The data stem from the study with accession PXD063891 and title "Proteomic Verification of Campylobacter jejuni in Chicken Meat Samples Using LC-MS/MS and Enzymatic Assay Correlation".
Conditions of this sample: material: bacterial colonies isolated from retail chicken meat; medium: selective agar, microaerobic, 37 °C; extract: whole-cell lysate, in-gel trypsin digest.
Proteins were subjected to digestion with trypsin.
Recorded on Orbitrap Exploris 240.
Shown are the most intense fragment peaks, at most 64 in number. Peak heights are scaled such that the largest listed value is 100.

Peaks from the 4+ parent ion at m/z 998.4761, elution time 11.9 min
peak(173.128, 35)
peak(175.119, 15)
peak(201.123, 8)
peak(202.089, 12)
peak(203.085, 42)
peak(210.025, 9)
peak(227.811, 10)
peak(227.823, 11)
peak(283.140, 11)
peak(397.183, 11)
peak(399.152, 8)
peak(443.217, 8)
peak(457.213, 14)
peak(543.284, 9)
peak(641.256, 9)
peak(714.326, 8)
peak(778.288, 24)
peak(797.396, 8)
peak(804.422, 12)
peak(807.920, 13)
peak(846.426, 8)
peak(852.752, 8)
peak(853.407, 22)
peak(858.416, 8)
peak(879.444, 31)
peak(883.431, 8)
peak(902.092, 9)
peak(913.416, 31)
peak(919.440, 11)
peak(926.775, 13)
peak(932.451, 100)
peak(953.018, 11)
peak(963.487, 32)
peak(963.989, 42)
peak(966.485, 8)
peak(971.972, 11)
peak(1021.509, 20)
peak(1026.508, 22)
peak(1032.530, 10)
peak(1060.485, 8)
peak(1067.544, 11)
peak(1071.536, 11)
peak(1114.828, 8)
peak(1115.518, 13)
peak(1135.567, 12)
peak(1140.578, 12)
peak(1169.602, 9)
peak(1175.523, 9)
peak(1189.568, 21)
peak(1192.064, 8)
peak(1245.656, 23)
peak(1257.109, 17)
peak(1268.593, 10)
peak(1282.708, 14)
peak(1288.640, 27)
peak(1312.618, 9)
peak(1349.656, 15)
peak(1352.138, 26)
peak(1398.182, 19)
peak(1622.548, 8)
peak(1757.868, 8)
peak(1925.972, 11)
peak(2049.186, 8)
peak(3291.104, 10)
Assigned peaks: y1 175.119, b6-H2O(2+) 283.140, internal PADD 399.152, b9(2+) 457.213, b7 714.326, y7 804.422, y16(2+) 879.444, b9 913.416, y8 919.440, y18(2+) 963.487, y18(2+) isotope 963.989, b10 1026.508, y9 1032.530, y20(2+) 1071.536, y10 1169.602, b11 1189.568, b12 1288.640, y25(2+) 1352.138, y16 1757.868, y18 1925.972
Peptide matches:
#1 GHSITSMQAIYVPADDYTDPAPATTFAHLDATTELNR - 0.90
PTMs: none
Chemical formula: C174H264N46O60S
Theoretical neutral mass: 3989.8742 Da
Error: +0.3 ppm
Intensity explained: 36%
Observed mass: 3989.875 Da